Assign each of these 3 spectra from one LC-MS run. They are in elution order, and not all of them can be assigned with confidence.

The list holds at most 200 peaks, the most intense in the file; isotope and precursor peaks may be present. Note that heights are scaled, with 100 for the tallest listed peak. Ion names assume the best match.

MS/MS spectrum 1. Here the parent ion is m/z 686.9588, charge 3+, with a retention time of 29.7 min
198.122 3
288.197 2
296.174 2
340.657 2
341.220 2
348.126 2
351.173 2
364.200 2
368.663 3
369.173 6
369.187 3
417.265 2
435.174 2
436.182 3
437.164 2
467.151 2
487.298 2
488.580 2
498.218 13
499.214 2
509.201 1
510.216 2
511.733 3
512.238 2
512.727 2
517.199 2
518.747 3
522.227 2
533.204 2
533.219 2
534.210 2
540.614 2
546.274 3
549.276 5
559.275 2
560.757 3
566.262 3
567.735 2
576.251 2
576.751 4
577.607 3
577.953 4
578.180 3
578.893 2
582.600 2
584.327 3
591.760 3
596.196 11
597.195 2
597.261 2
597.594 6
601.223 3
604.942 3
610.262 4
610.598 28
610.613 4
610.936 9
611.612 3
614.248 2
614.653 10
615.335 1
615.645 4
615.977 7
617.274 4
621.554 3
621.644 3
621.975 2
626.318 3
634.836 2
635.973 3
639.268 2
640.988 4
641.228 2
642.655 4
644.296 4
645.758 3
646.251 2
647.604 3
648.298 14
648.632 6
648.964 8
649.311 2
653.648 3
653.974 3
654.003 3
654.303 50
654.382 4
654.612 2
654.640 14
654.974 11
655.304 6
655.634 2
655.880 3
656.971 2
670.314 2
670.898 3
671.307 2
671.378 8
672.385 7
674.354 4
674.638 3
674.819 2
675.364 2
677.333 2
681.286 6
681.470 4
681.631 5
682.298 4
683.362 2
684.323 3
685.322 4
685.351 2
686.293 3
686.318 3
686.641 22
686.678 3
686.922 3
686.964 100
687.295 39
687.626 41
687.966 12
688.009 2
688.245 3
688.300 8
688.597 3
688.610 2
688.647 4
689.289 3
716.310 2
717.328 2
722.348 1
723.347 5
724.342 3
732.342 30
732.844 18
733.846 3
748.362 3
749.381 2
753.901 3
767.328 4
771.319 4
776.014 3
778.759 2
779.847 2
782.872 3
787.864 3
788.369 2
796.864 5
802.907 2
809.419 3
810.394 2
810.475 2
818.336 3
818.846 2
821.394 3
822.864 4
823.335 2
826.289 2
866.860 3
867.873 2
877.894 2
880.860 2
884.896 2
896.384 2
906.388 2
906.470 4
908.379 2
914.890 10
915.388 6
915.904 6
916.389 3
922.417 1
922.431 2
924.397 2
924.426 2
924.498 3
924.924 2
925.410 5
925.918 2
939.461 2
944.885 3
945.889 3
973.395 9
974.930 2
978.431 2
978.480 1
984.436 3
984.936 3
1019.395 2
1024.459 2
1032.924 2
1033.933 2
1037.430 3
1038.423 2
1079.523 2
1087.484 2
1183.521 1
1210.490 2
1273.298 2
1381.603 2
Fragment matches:
m/z 288.197: y(2)
m/z 487.298: y(4)
m/z 671.378: y(6)
m/z 925.410: y(8)
m/z 511.733: y(9)^2
m/z 576.251: y(10)^2
m/z 732.342: y(13)^2
m/z 796.864: y(14)^2
m/z 944.885: y(16)^2
m/z 973.395: y(17)^2
m/z 467.151: b(4)
m/z 596.196: b(5)
m/z 908.379: b(8)
m/z 567.735: b(10)^2
m/z 634.836: y(12)-H3PO4^2
m/z 674.819: y(12)-H2O^2
m/z 683.362: y(13)-H3PO4^2
m/z 723.347: y(13)-H2O^2
m/z 787.864: y(14)-H2O^2
m/z 924.397: y(17)-H3PO4^2
m/z 369.173: b(4)-H3PO4
m/z 498.218: b(5)-H3PO4
m/z 578.180: b(5)-H2O
m/z 682.298: b(7)-H3PO4
m/z 810.394: b(8)-H3PO4
m/z 1019.395: b(9)-H2O
m/z 518.747: b(10)-H3PO4^2
m/z 645.758: b(12)-H3PO4^2
m/z 654.303: parent-H3PO4^3
m/z 681.286: parent-NH3^3
m/z 686.964: parent^3
m/z 512.238: y(9)^2 isotope
m/z 597.195: b(5) isotope
m/z 654.640: parent-H3PO4^3 isotope
m/z 654.974: parent-H3PO4^3 2nd isotope
m/z 655.304: parent-H3PO4^3 3rd isotope
m/z 672.385: y(6) isotope
m/z 687.295: parent^3 isotope
m/z 687.626: parent^3 2nd isotope
m/z 687.966: parent^3 3rd isotope
m/z 732.844: y(13)^2 isotope
m/z 788.369: y(14)-H2O^2 isotope
Best hit: LGS[Phospho]EEPSKEPSS[Phospho]PSAQLR
Confidence: 0.75
Other possibilities: LGS[Phospho]EEPSKEPS[Phospho]SPSAQLR [0.20]
Localization is not certain.

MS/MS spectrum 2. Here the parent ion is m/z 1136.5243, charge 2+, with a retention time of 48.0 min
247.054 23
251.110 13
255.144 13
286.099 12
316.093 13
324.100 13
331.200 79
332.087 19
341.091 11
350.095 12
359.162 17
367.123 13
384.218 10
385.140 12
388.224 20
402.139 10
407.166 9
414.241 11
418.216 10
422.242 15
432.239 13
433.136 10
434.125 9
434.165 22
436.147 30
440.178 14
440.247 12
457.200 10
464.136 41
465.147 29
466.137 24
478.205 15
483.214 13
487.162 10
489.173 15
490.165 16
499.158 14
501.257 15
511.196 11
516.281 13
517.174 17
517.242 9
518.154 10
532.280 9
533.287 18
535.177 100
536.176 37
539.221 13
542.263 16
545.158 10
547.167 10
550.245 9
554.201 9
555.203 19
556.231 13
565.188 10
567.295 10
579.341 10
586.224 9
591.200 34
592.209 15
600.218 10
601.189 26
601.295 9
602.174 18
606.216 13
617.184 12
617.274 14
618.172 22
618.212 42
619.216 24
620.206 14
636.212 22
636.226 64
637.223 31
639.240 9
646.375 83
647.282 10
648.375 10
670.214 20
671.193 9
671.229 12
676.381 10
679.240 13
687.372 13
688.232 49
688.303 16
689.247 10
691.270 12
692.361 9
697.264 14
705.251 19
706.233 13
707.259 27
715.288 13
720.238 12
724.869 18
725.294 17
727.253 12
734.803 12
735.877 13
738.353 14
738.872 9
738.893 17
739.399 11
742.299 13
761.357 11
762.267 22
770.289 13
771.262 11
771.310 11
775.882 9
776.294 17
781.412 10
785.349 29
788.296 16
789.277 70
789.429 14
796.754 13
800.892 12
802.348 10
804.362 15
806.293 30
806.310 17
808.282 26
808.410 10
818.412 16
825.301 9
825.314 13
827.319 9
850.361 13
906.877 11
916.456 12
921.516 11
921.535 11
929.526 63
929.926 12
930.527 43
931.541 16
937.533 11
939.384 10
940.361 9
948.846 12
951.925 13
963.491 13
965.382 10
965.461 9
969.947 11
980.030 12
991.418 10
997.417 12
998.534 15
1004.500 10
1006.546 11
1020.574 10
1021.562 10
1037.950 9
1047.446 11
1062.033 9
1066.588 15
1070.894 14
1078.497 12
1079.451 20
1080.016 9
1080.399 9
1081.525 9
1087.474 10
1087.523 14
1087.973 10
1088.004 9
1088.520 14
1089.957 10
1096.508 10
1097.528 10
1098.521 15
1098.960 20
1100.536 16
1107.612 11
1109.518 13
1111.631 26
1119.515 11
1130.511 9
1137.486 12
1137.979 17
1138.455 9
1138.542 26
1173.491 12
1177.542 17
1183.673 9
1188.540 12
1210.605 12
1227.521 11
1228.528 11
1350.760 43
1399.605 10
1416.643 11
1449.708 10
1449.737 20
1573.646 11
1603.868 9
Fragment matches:
m/z 331.200: y(3)
m/z 432.239: y(4)
m/z 533.287: y(5)
m/z 646.375: y(6)
m/z 929.526: y(9)
m/z 1096.508: y(10)
m/z 724.869: y(14)^2
m/z 350.095: b(3)
m/z 464.136: b(4)
m/z 535.177: b(5)
m/z 636.226: b(6)
m/z 998.534: y(10)-H3PO4
m/z 1078.497: y(10)-H2O
m/z 1111.631: y(11)-H3PO4
m/z 1350.760: y(14)-H3PO4
m/z 286.099: b(3)-CH4SO
m/z 332.087: b(3)-H2O
m/z 517.174: b(5)-H2O
m/z 518.154: b(5)-NH3
m/z 618.212: b(6)-H2O
m/z 705.251: b(7)-H2O
m/z 706.233: b(7)-NH3
m/z 806.293: b(8)-H2O
m/z 436.147: a(4)
m/z 1087.523: parent-H3PO4^2
m/z 434.165: internal-M[Oxidation]NAT
m/z 536.176: b(5) isotope
m/z 619.216: b(6)-H2O isotope
m/z 637.223: b(6) isotope
m/z 930.527: y(9) isotope
Best hit: DSM[Oxidation]NATSTPAALS[Phospho]PSVLTTPSK
Confidence: 0.99

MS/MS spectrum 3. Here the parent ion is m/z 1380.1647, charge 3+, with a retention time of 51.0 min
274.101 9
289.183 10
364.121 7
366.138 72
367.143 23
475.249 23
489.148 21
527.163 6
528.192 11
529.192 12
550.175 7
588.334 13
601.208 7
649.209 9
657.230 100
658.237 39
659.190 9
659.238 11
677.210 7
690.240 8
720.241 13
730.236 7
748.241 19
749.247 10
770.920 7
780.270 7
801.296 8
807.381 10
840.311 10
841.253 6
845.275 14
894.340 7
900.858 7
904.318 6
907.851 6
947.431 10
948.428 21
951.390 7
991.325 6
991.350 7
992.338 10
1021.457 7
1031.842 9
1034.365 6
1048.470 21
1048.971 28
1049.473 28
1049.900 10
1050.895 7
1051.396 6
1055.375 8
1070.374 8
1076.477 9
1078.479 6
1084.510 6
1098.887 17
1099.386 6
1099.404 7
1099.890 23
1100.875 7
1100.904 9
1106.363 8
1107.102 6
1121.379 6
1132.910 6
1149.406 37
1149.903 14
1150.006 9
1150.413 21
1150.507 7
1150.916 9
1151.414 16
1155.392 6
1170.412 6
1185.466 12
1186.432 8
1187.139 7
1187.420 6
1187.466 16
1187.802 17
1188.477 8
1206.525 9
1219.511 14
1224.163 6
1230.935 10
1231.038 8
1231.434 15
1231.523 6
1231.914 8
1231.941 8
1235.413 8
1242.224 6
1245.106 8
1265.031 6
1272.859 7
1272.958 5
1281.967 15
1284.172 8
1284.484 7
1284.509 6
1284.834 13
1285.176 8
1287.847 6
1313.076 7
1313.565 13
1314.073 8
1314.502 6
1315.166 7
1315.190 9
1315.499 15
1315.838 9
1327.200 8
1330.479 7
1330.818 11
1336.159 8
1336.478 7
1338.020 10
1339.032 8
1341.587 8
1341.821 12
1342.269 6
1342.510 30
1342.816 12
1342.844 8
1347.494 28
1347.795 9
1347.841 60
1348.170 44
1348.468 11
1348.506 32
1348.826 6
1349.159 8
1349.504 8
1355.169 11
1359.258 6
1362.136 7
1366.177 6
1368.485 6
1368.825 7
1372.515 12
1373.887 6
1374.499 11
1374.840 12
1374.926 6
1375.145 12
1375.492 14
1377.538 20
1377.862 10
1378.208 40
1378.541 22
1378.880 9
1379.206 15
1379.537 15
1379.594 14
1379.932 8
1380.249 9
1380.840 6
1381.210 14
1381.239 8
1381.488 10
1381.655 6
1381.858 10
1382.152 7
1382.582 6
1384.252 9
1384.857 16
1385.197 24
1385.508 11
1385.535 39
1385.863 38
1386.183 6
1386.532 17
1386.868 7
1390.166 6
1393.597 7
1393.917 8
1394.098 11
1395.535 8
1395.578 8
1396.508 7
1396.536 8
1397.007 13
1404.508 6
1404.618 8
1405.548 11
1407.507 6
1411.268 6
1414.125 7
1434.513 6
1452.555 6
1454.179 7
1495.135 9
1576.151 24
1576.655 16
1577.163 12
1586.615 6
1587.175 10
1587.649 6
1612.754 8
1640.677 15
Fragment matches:
m/z 289.183: y(3)
m/z 475.249: y(5)
m/z 588.334: y(6)
m/z 947.431: y(9)
m/z 1076.477: y(10)
m/z 1372.515: y(12)
m/z 900.858: y(16)^2
m/z 1070.374: y(19)^2
m/z 1098.887: y(20)^2
m/z 1149.406: y(21)^2
m/z 1230.935: y(22)^2
m/z 1452.555: y(26)^2
m/z 489.148: b(4)
m/z 677.210: b(6)
m/z 748.241: b(7)
m/z 991.350: b(9)
m/z 1106.363: b(10)
m/z 1235.413: b(11)
m/z 1348.468: b(12)
m/z 1049.900: y(20)-H3PO4^2
m/z 1272.958: y(23)-NH3^2
m/z 659.190: b(6)-H2O
m/z 730.236: b(7)-H2O
m/z 845.275: b(8)-NH3
m/z 1330.479: b(12)-H2O
m/z 649.209: a(6)
m/z 1347.494: parent-H3PO4^3
m/z 1374.499: parent-NH3^3
m/z 749.247: b(7) isotope
m/z 1099.386: y(20)^2 isotope
m/z 1149.903: y(21)^2 isotope
m/z 1150.413: y(21)^2 2nd isotope
m/z 1150.916: y(21)^2 3rd isotope
m/z 1231.434: y(22)^2 isotope
m/z 1231.941: y(22)^2 2nd isotope
m/z 1374.840: parent-NH3^3 isotope
Best hit: EDEDGMANEDELDNTYTGS[Phospho]GDEDALS[Phospho]EEDDELGEAAK
Confidence: 0.98

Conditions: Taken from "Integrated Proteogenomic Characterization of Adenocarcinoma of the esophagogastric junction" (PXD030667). Organism(s): Homo sapiens. The peptides come from proteins digested with trypsin. Mass spectrometer used: autoflex.